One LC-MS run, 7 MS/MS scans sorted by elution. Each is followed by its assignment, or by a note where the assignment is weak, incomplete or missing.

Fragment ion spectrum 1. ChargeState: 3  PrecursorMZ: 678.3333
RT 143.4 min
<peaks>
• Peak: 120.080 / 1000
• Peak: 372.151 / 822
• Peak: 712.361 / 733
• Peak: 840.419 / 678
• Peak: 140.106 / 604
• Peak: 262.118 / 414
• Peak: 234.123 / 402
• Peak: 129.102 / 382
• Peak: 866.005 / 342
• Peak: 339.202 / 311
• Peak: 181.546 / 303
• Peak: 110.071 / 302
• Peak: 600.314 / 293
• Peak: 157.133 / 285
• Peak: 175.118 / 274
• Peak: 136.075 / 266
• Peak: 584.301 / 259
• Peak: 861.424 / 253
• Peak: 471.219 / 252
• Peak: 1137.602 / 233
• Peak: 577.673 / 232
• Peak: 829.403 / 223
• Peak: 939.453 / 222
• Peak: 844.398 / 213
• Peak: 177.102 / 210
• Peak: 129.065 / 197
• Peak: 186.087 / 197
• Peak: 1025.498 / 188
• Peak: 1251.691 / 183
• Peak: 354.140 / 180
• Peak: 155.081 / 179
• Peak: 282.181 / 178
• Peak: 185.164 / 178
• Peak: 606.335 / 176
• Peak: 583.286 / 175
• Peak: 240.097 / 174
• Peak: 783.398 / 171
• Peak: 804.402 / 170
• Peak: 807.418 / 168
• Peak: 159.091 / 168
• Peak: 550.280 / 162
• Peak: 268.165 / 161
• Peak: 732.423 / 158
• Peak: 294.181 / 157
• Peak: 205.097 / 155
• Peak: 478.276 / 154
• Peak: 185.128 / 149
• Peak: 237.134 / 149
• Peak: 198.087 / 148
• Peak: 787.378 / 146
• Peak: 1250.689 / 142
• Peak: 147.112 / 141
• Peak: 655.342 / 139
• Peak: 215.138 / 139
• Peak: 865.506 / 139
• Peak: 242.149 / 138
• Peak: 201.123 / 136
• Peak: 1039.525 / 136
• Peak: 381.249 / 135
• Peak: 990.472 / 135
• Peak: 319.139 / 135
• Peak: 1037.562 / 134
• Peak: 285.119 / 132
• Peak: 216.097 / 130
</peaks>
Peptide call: NFGPK(+56.03)GFGFGQGAGALVHSE
ID confidence: 90%
Explained intensity: 59%
Fragment annotation: y3 +HSE = 372.151 | y4 +V = 471.219 | y5 +L = 584.301 | y6 +A = 655.342 | y7 +G = 712.361 | y8 +A = 783.398 | y9 +G = 840.419 | y11 +GQ = 1025.498 | b2 +NF = 262.118 | b3 +G = 319.139 | b5 +PK(+56.03) = 600.314 | b7 +GF = 804.402 | b8 +G = 861.424 | y3-H2O = 354.140 | b5-NH3 = 583.286 | b7-NH3 = 787.378 | b8-NH3 = 844.398 | b9-H2O = 990.472 | a2 = 234.123 | int GA = 129.065 | int GP = 155.081 | int AL-CO = 157.133 | int FG-CO = 177.102 | int AL = 185.128 | int GQ = 186.087 | int FG = 205.097 | int VH = 237.134 | int K(+56.03)G = 242.149 | int PK(+56.03) = 282.181 | int GPK(+56.03) = 339.202 | imm. H = 110.071 | imm. F = 120.080

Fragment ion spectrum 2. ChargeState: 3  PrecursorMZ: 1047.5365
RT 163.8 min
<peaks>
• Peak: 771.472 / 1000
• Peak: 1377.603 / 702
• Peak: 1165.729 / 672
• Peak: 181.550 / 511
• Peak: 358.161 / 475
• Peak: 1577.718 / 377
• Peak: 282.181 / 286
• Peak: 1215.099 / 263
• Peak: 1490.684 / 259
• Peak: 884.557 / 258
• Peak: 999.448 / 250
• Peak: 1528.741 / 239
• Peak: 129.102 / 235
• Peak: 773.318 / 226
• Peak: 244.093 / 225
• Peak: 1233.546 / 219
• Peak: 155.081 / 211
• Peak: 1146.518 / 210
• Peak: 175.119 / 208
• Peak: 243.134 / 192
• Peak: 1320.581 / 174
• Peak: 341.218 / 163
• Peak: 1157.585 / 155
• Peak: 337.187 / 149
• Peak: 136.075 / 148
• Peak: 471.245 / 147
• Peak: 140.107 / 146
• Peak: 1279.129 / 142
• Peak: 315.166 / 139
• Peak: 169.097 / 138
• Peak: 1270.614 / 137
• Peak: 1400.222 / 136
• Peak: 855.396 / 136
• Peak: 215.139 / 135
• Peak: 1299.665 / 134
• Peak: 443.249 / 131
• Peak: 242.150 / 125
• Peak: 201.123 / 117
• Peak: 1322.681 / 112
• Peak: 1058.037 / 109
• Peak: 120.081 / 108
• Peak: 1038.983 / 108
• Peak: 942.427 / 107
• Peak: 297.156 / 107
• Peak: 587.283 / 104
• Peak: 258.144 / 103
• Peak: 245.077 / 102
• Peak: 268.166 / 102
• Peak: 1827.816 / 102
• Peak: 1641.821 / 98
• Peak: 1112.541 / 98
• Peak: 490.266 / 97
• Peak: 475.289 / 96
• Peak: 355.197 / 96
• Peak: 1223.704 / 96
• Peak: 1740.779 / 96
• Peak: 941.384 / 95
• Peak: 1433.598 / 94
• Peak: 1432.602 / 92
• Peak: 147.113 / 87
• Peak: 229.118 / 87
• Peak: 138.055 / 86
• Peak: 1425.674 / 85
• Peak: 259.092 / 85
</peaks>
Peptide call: ADGVTVTC(+57.02)K(+57.02)VEHESFEEPALIPVTLSVR
ID confidence: 25%
Alternatives: ADGVTVTC(+57.02)KVEH(+57.02)ESFEEPALIPVTLSVR (5%)
These differ only in where the modification sits.
Fragment annotation for the first candidate: y1 +R = 175.119 | y7 = 771.472 | y8 +I = 884.557 | y11 +PAL = 1165.729 | y22++ = 1299.665 | b3 +ADG = 244.093 | int GVT = 258.144 | int PAL = 282.181 | imm. F = 120.081

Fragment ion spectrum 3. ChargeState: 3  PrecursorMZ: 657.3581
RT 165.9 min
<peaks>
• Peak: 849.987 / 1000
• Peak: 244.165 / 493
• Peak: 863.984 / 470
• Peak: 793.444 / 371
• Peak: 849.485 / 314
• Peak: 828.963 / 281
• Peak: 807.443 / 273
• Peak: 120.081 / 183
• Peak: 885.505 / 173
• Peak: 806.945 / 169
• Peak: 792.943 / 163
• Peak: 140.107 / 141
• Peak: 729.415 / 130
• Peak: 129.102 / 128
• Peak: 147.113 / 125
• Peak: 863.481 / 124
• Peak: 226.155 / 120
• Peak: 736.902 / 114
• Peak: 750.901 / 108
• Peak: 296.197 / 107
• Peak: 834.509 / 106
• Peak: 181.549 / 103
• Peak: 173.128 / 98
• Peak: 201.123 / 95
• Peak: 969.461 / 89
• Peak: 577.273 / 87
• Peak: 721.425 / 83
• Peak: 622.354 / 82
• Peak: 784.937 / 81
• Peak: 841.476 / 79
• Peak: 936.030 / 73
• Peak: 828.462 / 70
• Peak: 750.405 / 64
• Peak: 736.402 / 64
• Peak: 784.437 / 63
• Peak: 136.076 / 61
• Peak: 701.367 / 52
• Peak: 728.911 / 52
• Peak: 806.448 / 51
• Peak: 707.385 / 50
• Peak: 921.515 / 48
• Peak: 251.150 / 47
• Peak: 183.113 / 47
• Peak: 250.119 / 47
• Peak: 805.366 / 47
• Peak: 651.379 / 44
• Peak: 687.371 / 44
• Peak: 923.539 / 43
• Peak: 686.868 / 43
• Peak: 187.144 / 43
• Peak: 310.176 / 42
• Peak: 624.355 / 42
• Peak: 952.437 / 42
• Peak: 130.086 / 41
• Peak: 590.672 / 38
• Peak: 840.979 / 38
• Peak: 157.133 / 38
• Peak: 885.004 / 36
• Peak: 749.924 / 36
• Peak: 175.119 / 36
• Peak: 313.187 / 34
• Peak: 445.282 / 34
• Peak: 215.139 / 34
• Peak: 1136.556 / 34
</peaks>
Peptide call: HLPNDPMFK(+56.03)LVAQLYK
ID confidence: 40%
Fragment annotation: y1 +K = 147.113 | y2 +Y = 310.176 | y5 +AQL = 622.354 | y6 +V = 721.425 | y7 +L = 834.509 | b2 +HL = 251.150 | b5 +PND = 577.273 | b7 +PM = 805.366 | b8 +F = 952.437 | b9 +K(+56.03) = 1136.556 | y1-H2O = 129.102 | y1-NH3 = 130.086 | b12-H2O++ = 701.367 | imm. F = 120.081 | imm. Y = 136.076

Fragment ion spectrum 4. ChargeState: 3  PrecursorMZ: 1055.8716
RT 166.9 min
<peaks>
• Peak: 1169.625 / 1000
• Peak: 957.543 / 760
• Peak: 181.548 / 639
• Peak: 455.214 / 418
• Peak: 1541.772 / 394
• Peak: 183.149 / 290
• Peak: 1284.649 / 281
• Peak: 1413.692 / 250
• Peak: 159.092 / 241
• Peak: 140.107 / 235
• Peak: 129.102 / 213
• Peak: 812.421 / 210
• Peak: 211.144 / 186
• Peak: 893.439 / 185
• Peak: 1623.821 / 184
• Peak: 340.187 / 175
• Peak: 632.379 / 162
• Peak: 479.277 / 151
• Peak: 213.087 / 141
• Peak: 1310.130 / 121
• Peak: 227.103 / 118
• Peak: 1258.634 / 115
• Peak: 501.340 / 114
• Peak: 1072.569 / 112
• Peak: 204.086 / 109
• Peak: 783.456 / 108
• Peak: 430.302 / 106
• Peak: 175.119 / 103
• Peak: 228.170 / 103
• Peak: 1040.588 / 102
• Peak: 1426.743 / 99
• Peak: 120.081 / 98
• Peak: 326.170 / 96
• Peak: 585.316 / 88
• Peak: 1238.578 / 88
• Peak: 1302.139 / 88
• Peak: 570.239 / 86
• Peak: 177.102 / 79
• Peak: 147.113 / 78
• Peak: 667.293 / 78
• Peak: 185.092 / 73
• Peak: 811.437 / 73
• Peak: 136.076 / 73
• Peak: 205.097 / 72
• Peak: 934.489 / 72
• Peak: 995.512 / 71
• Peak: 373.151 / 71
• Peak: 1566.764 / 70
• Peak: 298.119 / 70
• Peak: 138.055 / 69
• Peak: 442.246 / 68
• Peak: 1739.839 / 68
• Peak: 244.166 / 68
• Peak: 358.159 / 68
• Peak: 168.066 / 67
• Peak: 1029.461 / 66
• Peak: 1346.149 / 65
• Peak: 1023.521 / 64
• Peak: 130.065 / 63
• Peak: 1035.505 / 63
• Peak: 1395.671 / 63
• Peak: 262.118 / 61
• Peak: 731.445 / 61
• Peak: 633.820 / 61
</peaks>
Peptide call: VKVWGNVGTVEWADPIEDPDPEVMAK(+56.03)VK as its M+1 isotope
ID confidence: 90%
Explained intensity: 65%
Fragment annotation: y1 +K = 147.113 | y3 +K(+56.03)V = 430.302 | y4 +A = 501.340 | y5 +M = 632.379 | y6 +V = 731.445 | y8 +PE = 957.543 | y8++ = 479.277 | y9 +D = 1072.569 | y11 +DP = 1284.649 | y12 +E = 1413.692 | y14 +PI = 1623.821 | y14++ = 812.421 | b2 +VK = 228.170 | b7 = 783.456 | b10 +GTV = 1040.588 | b11 +E = 1169.625 | b11++ = 585.316 | b13 +WA = 1426.743 | b14 +D = 1541.772 | y1-H2O = 129.102 | y11-H2O++ = 633.820 | y12-H2O = 1395.671 | b2-NH3 = 211.144 | int DP-CO = 185.092 | int DP = 213.087 | int PE = 227.103 | int DPI = 326.170 | int PIE = 340.187 | int IED = 358.159 | int WAD = 373.151 | int DPIE = 455.214 | int PIEDPD = 667.293 | imm. W = 159.092

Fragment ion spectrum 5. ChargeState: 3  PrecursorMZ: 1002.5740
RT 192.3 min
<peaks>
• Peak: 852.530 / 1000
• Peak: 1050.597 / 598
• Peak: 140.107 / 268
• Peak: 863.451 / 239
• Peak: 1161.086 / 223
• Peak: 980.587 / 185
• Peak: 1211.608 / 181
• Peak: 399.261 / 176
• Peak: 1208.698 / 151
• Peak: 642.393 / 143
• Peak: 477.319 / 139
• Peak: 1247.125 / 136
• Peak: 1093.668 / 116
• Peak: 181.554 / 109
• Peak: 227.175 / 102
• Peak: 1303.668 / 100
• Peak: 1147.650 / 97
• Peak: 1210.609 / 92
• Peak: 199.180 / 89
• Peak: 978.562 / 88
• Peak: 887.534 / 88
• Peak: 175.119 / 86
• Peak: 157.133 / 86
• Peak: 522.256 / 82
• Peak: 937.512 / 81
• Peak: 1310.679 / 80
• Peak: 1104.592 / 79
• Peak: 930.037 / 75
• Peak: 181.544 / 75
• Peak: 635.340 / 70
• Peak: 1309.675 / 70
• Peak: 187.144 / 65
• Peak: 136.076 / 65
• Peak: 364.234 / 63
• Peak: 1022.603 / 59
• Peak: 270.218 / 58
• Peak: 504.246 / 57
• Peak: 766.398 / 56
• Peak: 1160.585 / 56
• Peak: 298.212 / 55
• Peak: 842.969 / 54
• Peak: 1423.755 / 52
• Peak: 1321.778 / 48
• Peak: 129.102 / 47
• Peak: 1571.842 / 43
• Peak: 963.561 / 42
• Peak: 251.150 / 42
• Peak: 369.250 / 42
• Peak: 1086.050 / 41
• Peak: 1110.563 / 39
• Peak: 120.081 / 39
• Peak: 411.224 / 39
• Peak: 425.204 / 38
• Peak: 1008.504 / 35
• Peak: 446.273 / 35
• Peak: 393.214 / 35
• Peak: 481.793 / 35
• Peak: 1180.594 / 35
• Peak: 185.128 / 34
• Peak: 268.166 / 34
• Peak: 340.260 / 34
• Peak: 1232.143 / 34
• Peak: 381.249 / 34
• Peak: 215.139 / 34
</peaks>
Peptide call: HLILPEK(+56.03)YPPPTELLDLQPLPVSALR
ID confidence: 90%
Explained intensity: 59%
Fragment annotation: y1 +R = 175.119 | y4 +SAL = 446.273 | y6 +PV = 642.393 | y8 +PL = 852.530 | y9 +Q = 980.587 | y10 +L = 1093.668 | y11 +D = 1208.698 | y12 +L = 1321.778 | y17++ = 930.037 | y18++ +P = 978.562 | b2 +HL = 251.150 | b3 +I = 364.234 | b4 +L = 477.319 | b7 +PEK(+56.03) = 887.534 | b8 +Y = 1050.597 | b9 +P = 1147.650 | b13 = 1571.842 | b14++ +L = 842.969 | y9-NH3 = 963.561 | y9-H2O++ = 481.793 | a8 = 1022.603 | int AL-CO = 157.133 | int AL = 185.128 | int LI-CO = 199.180 | int LI = 227.175 | int LIL = 340.260 | int PPPT = 393.214 | int PEK(+56.03) = 411.224 | int PPTE = 425.204 | int PPPTE = 522.256 | int PPPTEL = 635.340 | imm. Y = 136.076

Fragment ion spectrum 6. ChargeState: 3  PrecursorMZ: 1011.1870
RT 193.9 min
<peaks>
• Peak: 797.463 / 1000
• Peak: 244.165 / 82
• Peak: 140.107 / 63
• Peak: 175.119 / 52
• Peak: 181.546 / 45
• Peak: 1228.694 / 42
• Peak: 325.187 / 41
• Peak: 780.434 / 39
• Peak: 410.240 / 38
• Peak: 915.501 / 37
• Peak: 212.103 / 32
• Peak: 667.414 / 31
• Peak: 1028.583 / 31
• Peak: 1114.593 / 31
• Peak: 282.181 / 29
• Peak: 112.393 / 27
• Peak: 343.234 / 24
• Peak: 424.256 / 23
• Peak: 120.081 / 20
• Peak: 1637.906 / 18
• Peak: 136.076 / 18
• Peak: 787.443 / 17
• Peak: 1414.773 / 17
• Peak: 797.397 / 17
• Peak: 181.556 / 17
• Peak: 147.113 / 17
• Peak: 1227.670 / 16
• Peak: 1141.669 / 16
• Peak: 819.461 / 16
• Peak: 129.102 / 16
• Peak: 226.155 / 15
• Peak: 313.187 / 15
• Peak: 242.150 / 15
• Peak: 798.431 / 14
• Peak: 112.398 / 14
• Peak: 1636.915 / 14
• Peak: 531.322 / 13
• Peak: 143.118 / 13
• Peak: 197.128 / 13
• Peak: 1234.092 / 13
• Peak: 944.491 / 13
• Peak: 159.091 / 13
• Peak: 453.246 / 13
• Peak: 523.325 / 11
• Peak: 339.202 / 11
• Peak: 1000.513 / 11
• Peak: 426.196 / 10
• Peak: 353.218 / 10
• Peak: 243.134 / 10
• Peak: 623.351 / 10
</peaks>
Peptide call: AGSVELLGAMAYC(+57.02)APK(+56.03)QLSSC(+57.02)LPNIVPK as its M+1 isotope
ID confidence: 40%
Fragment annotation: y1 +K = 147.113 | y2 +P = 244.165 | y3 +V = 343.234 | y6 +PNI = 667.414 | y10 = 1114.593 | y11 +L = 1227.670 | y14 +PK(+56.03)Q = 1636.915 | b9 = 798.431 | b11 +MA = 1000.513 | y1-H2O = 129.102 | y2-H2O = 226.155 | b5-H2O = 426.196 | imm. Y = 136.076 | y14 isotope = 1637.906

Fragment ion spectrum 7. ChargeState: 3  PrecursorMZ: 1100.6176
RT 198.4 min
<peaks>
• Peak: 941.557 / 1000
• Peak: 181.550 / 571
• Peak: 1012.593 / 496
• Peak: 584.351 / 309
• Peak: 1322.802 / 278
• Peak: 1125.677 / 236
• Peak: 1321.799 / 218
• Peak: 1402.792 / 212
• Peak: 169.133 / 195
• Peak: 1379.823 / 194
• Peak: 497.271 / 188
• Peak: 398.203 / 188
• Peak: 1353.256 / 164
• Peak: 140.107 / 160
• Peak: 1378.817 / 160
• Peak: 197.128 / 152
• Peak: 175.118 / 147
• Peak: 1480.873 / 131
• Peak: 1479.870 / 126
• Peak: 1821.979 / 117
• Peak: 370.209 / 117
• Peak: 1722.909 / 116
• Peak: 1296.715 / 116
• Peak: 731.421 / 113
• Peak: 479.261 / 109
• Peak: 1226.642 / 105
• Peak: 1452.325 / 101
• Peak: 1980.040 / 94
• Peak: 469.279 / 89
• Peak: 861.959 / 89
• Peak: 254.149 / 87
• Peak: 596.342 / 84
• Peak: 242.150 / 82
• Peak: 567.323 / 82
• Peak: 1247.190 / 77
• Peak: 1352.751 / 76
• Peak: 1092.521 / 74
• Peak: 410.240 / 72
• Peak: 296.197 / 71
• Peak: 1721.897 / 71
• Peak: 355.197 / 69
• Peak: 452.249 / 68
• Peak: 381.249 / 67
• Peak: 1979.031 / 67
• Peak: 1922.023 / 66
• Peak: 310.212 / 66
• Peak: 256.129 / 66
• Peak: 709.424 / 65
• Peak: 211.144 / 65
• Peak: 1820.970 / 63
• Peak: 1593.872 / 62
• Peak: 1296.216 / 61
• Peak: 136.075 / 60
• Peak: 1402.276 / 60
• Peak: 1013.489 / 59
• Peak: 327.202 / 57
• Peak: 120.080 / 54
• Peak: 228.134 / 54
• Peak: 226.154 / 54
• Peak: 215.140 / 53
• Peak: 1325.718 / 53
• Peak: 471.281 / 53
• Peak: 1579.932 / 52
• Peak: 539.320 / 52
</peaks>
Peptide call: SGGPVVVLVQLEREEEVTGPVIAPLFPQK(+56.03)R
ID confidence: 40%
Fragment annotation: y1 +R = 175.118 | y4 +PQK(+56.03) = 584.351 | y5 +F = 731.421 | y7 +PL = 941.557 | y7++ = 471.281 | y8 +A = 1012.593 | y9 +I = 1125.677 | y11 +PV = 1321.799 | y12 +G = 1378.817 | y13 +T = 1479.870 | y22++ = 1296.216 | y23++ +L = 1352.751 | y24++ +V = 1402.276 | b5 = 398.203 | b6 +V = 497.271 | b7 +V = 596.342 | b8 +L = 709.424 | b16 = 1721.897 | b17 +V = 1820.970 | b18 +T = 1922.023 | b19 +G = 1979.031 | y4-NH3 = 567.323 | b6-H2O = 479.261 | a5 = 370.209 | a6 = 469.279 | int PV-CO = 169.133 | int PV = 197.128 | int PL = 211.144 | int VQ = 228.134 | int QL = 242.150 | int GPV = 254.149 | int TGP = 256.129 | int PVV = 296.197 | int PVI = 310.212 | int VTGP = 355.197 | int PVIA = 381.249 | int PQK(+56.03) = 410.240 | imm. F = 120.080 | y22++ isotope = 1296.715 | y11 isotope = 1322.802 | y23++ isotope = 1353.256 | y12 isotope = 1379.823 | y13 isotope = 1480.873 | b16 isotope = 1722.909 | b17 isotope = 1821.979 | b19 isotope = 1980.040

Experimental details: The study's record names Escherichia coli and Homo sapiens. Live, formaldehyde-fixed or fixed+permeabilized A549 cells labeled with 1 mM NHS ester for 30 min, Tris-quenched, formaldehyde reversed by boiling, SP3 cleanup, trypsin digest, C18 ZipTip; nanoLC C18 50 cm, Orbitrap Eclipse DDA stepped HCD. Recorded for this sample: strain: A549; material: cells; treatment: 4% formaldehyde fixation; dose: 1 mM labeling reagent; time: 30 min labeling; medium: Ham's F-12K with 10% FBS. The enzyme used for digestion was trypsin. Note that the data were acquired on Orbitrap Eclipse with HCD fragmentation.